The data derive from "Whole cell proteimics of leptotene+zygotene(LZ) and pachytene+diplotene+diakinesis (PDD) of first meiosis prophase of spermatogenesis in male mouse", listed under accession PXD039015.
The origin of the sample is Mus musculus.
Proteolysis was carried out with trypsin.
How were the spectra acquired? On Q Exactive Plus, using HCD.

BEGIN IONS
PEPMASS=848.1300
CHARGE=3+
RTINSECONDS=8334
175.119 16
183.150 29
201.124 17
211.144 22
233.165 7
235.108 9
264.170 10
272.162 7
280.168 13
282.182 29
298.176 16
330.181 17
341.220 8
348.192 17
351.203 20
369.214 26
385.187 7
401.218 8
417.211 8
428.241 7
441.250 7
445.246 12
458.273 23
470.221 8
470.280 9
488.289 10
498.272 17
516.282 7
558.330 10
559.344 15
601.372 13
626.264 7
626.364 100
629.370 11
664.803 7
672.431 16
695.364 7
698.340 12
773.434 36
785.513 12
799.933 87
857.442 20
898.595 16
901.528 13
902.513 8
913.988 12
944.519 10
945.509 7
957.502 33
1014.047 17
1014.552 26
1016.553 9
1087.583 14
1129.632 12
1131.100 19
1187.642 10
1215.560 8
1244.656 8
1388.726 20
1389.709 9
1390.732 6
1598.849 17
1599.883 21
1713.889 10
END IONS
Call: APLSFLSLDPLGSDLDKFPAPSVR 0.99
PTMs: none
Chemical formula: C117H184N28O35
Matched intensity: 80%
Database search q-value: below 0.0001
Protein match: Cytoplasmic polyadenylation element-binding protein 1 (Cpeb1, P70166)
Location: 142-165
Precursor neutral mass: 2541.368 Da
What each peak is: 175.119 -> y1; 183.150 -> int PL-CO; 201.124 -> int LS; 211.144 -> int PL; 235.108 -> int SF; 264.170 -> b3-H2O; 280.168 -> int PLS-H2O; 282.182 -> b3; 298.176 -> int PLS; 330.181 -> int LSF-H2O; 341.220 -> a4; 348.192 -> int LSF; 351.203 -> b4-H2O; 369.214 -> b4; 441.250 -> y4-NH3; 445.246 -> int PLSF; 458.273 -> y4; 488.289 -> a5; 498.272 -> b5-H2O; 516.282 -> b5; 558.330 -> int PLSFL; 601.372 -> a6; 626.364 -> y6; 629.370 -> b6; 773.434 -> y7; 799.933 -> y15++; 857.442 -> y16++; 901.528 -> y8; 913.988 -> y17++; 944.519 -> b9; 957.502 -> y18++; 1014.047 -> y19++; 1014.552 -> y19++ isotope; 1016.553 -> y9; 1087.583 -> y20++; 1129.632 -> y10; 1131.100 -> y21++; 1187.642 -> y22++; 1244.656 -> y11; 1388.726 -> y13; 1598.849 -> y15; 1713.889 -> y16